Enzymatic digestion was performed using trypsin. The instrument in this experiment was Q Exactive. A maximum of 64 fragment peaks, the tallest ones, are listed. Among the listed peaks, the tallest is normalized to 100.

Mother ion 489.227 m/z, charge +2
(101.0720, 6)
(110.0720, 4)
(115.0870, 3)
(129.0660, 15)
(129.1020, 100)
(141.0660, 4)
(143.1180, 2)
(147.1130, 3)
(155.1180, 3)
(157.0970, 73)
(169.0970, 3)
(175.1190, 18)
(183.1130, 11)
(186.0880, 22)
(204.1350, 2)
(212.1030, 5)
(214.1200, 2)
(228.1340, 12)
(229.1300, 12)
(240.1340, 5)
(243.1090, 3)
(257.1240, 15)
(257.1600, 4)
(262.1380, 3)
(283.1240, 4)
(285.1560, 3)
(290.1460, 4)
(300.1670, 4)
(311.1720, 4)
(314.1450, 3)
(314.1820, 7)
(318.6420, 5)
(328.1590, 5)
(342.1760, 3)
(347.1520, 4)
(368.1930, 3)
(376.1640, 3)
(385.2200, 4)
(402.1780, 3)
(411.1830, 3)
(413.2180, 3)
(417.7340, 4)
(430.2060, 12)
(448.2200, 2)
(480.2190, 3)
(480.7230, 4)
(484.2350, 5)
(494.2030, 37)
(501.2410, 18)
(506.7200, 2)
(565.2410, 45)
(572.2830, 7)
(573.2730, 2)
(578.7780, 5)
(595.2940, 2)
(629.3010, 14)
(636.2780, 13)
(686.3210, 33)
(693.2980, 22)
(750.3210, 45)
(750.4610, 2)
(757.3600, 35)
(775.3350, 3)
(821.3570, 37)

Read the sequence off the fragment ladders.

Neutral precursor mass: 976.439 Da, from m/z 489.227 at charge 2+.

Starting from water plus a proton (19.018), the y series reads from the C-terminus:
y1 175.1190: +156.1012 = R
y2 290.1460: +115.0270 = D
y4 494.2030: +204.0570 = a gap that fits G + M(+15.99) (order open)
y5 565.2410: +71.0380 = A
y6 636.2780: +71.0370 = A
y7 693.2980: +57.0200 = G
y8 750.3210: +57.0230 = G
y9 821.3570: +71.0360 = A
MH+ minus the last y ion: 156.09 = a gap that fits R, or G + V (order open)

Take a proton (1.007) as the start and read the b series from the N-terminus:
b? 157.0970: +156.0897 = a gap that fits R, or G + V (order open)
b? 228.1340: +71.0370 = A
b? 285.1560: +57.0220 = G
b? 342.1760: +57.0200 = G
b? 413.2180: +71.0420 = A

Sequence with mass gaps: <gap 156.0897>AGGAA<gap 204.0570>DR.

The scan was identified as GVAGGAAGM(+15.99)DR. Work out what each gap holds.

GV accounts for the 156.0897 gap (calc. 156.090).
GM(+15.99) accounts for the 204.0570 gap (calc. 204.057).
Calculated mass 976.440 Da; observed 976.439 Da.

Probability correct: 99%
Explained peaks: 175.1190 -> y1+, 290.1460 -> y2+, 494.2030 -> y4+, 565.2410 -> y5+, 283.1240 -> y5++, 636.2780 -> y6+, 318.6420 -> y6++, 693.2980 -> y7+, 347.1520 -> y7++, 750.3210 -> y8+, 821.3570 -> y9+, 411.1830 -> y9++, 157.0970 -> b2+, 228.1340 -> b3+, 285.1560 -> b4+, 342.1760 -> b5+, 413.2180 -> b6+, 430.2060 -> y4-CH4SO+, 501.2410 -> y5-CH4SO+, 572.2830 -> y6-CH4SO+, 629.3010 -> y7-CH4SO+, 686.3210 -> y8-CH4SO+, 757.3600 -> y9-CH4SO+, 402.1780 -> y9-H2O++, 129.1020 -> a2+, 257.1600 -> a4+, 314.1820 -> a5+, 385.2200 -> a6+, 480.2190 -> precursor-H2O++, 101.0720 -> internal AG-CO, 129.0660 -> internal AG, 186.0880 -> internal AGG, 257.1240 -> internal AGGA